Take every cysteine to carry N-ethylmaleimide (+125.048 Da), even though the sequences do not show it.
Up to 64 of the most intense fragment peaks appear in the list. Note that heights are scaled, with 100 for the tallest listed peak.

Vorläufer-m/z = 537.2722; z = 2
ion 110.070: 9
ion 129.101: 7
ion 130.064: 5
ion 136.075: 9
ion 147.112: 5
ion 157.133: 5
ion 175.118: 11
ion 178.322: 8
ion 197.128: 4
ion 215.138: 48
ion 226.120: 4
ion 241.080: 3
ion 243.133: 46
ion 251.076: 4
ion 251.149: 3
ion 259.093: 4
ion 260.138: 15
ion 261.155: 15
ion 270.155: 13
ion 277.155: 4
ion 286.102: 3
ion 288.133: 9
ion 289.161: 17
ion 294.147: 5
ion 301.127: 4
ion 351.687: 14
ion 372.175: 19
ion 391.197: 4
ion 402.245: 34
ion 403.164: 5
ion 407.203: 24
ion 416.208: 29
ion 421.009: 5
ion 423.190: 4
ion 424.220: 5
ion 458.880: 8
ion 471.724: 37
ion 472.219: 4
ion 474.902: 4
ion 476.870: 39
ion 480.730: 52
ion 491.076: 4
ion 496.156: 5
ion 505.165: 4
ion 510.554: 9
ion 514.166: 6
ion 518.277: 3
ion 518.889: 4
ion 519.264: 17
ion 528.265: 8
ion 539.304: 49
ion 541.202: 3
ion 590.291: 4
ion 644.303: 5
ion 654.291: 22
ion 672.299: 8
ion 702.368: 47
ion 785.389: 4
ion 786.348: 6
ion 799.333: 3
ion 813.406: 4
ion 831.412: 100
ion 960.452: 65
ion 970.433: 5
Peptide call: IEEYHLNR
Probability correct: 0.99
Precursor error: -0.3 ppm
Fragment annotation:
ion 110.070: 9 "imm. H"
ion 129.101: 7 "unknown"
ion 130.064: 5 "unknown"
ion 136.075: 9 "imm. Y"
ion 147.112: 5 "unknown"
ion 157.133: 5 "unknown"
ion 175.118: 11 "y1"
ion 178.322: 8 "unknown"
ion 197.128: 4 "unknown"
ion 215.138: 48 "a2"
ion 226.120: 4 "unknown"
ion 241.080: 3 "internal EE-H2O"
ion 243.133: 46 "b2"
ion 251.076: 4 "unknown"
ion 251.149: 3 "internal HL"
ion 259.093: 4 "internal EE"
ion 260.138: 15 "unknown"
ion 261.155: 15 "unknown"
ion 270.155: 13 "y4 2+"
ion 277.155: 4 "unknown"
ion 286.102: 3 "unknown"
ion 288.133: 9 "unknown"
ion 289.161: 17 "y2"
ion 294.147: 5 "unknown"
ion 301.127: 4 "internal YH"
ion 351.687: 14 "y5 2+"
ion 372.175: 19 "b3"
ion 391.197: 4 "unknown"
ion 402.245: 34 "y3"
ion 403.164: 5 "unknown"
ion 407.203: 24 "y6-H2O 2+"
ion 416.208: 29 "y6 2+"
ion 421.009: 5 "unknown"
ion 423.190: 4 "unknown"
ion 424.220: 5 "unknown"
ion 458.880: 8 "unknown"
ion 471.724: 37 "y7-H2O 2+"
ion 472.219: 4 "y7-NH3 2+"
ion 474.902: 4 "unknown"
ion 476.870: 39 "unknown"
ion 480.730: 52 "y7 2+"
ion 491.076: 4 "unknown"
ion 496.156: 5 "unknown"
ion 505.165: 4 "unknown"
ion 510.554: 9 "unknown"
ion 514.166: 6 "unknown"
ion 518.277: 3 "unknown"
ion 518.889: 4 "unknown"
ion 519.264: 17 "unknown"
ion 528.265: 8 "p-H2O 2+"
ion 539.304: 49 "y4"
ion 541.202: 3 "unknown"
ion 590.291: 4 "unknown"
ion 644.303: 5 "a5"
ion 654.291: 22 "b5-H2O"
ion 672.299: 8 "b5"
ion 702.368: 47 "y5"
ion 785.389: 4 "b6"
ion 786.348: 6 "unknown"
ion 799.333: 3 "unknown"
ion 813.406: 4 "y6-H2O"
ion 831.412: 100 "y6"
ion 960.452: 65 "y7"
ion 970.433: 5 "unknown"

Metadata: Organisms in this study: Yarrowia lipolytica and Rhodotorula toruloides. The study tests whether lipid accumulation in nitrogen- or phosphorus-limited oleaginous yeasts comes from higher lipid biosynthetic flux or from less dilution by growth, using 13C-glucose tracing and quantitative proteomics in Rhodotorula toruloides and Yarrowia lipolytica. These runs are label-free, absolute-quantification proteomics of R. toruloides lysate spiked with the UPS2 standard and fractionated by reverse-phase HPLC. Sample details: strain: IFO0880; material: cells; method: label-free data-dependent acquisition, Orbitrap Fusion Lumos. Digested with trypsin. The data were collected using HCD fragmentation.